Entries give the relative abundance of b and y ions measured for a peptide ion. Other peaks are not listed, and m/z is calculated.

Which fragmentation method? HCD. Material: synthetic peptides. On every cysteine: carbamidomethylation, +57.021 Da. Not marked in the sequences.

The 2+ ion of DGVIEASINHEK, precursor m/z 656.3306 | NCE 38
BEGIN PEAKS
mz=147.113 int=40 y1
mz=173.056 int=210 b2
mz=272.124 int=1000 b3
mz=276.155 int=80 y2
mz=364.190 int=20 y6^2+
mz=385.208 int=60 b4
mz=399.709 int=40 y7^2+
mz=413.214 int=480 y3
mz=464.230 int=10 y8^2+
mz=520.772 int=20 y9^2+
mz=527.257 int=340 y4
mz=583.278 int=10 b11^2+
mz=640.341 int=90 y5
mz=727.373 int=270 y6
mz=798.410 int=560 y7
mz=927.453 int=580 y8
mz=1040.537 int=330 y9
END PEAKS

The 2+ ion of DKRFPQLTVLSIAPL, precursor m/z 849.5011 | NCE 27
BEGIN PEAKS
mz=229.155 int=1000 y2
mz=300.192 int=220 y3
mz=400.230 int=10 b3
mz=493.775 int=30 b8^2+
mz=500.308 int=10 y5
mz=543.309 int=60 b9^2+
mz=547.299 int=20 b4
mz=599.851 int=100 b10^2+
mz=643.367 int=240 b11^2+
mz=699.909 int=160 b12^2+
mz=735.427 int=490 b13^2+
mz=772.410 int=20 b6
mz=783.954 int=30 b14^2+
mz=791.988 int=20 y14^2+
mz=885.494 int=30 b7
mz=986.542 int=20 b8
mz=1085.610 int=40 b9
mz=1198.694 int=50 b10
mz=1285.726 int=40 b11
mz=1398.810 int=140 b12
mz=1469.848 int=470 b13
END PEAKS

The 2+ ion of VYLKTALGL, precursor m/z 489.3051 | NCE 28
BEGIN PEAKS
mz=132.102 int=370 y1
mz=189.123 int=400 y2
mz=263.139 int=360 b2
mz=302.207 int=30 y3
mz=376.223 int=50 b3
mz=439.771 int=50 y8^2+
mz=474.292 int=50 y5
mz=602.387 int=260 y6
mz=676.403 int=100 b6
mz=715.471 int=1000 y7
mz=789.487 int=200 b7
mz=846.508 int=140 b8
mz=878.535 int=360 y8
END PEAKS

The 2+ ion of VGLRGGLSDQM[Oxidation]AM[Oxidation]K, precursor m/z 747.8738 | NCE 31
BEGIN PEAKS
mz=147.113 int=211 y1
mz=294.148 int=368 y2
mz=365.185 int=211 y3
mz=426.282 int=158 b4
mz=492.267 int=237 b10^2+
mz=540.325 int=26 b6
mz=565.785 int=368 b11^2+
mz=601.303 int=184 b12^2+
mz=640.279 int=184 y5
mz=653.409 int=184 b7
mz=698.340 int=53 y13^2+
mz=740.441 int=79 b8
mz=842.338 int=53 y7
mz=855.468 int=1000 b9
mz=983.527 int=342 b10
mz=1069.465 int=26 y10
mz=1130.562 int=158 b11
mz=1201.599 int=184 b12
mz=1348.635 int=53 b13
END PEAKS

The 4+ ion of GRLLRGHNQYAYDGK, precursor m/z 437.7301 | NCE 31
BEGIN PEAKS
mz=147.113 int=120 y1
mz=204.134 int=610 y2
mz=214.130 int=20 b2
mz=241.616 int=30 y4^2+
mz=264.165 int=40 b7^3+
mz=302.179 int=270 b8^3+
mz=319.161 int=310 y3
mz=327.214 int=60 b3
mz=344.865 int=490 b9^3+
mz=358.666 int=20 y6^2+
mz=395.743 int=580 b7^2+
mz=399.220 int=100 b10^3+
mz=422.899 int=30 b11^3+
mz=452.765 int=660 b8^2+
mz=482.225 int=420 y4
mz=515.595 int=20 b13^3+
mz=516.794 int=1000 b9^2+
mz=553.262 int=550 y5
mz=598.326 int=270 b10^2+
mz=633.844 int=260 b11^2+
mz=653.421 int=20 b6
mz=715.376 int=30 b12^2+
mz=716.325 int=170 y6
END PEAKS